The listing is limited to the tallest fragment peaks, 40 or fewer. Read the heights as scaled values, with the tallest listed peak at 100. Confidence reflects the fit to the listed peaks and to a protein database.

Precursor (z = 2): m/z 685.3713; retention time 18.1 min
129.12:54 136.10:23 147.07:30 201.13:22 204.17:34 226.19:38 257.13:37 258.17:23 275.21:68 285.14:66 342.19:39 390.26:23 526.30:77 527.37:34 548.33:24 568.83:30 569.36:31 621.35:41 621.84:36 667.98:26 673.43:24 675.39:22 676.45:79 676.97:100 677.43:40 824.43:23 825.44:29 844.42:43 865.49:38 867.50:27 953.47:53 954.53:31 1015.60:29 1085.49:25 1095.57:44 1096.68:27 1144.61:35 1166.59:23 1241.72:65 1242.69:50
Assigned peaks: y1-H2O at 129.12 | y1 at 147.07 | y2 at 204.17 | b2 at 226.19 | y3-H2O at 257.13 | y3 at 275.21 | y4 at 390.26 | b10^2 at 548.33 | b5 at 569.36 | y12^2 at 621.35 | y7 at 673.43 | precursor-H2O^2 at 676.45 | b8 at 867.50 | y10 at 1015.60 | b10 at 1095.57 | b10 M+1 at 1096.68 | y11 at 1144.61 | b11 at 1166.59 | y12 at 1241.72 | y12 M+1 at 1242.69
Interpretation: KPEDVQGLIDAGK
ID confidence: confident, 99%
Lower-ranked matches: n/a
PTMs: none
Theoretical neutral mass: 1368.7249 Da
Intensity explained: 50%
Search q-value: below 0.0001
Protein's organism: Nitrosopumilus maritimus
Stretches of unproven order: D4-V5, G7-L8

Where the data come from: Sample origin: Nitrosopumilus maritimus SCM1. Conditions of this sample: strain: SCM1; material: whole cells; medium: trace metal clean medium with 1 mM ammonia. For digestion, trypsin was used. The measurements were made on Orbitrap Fusion. The fragment scans are low resolution (about ±0.5 m/z).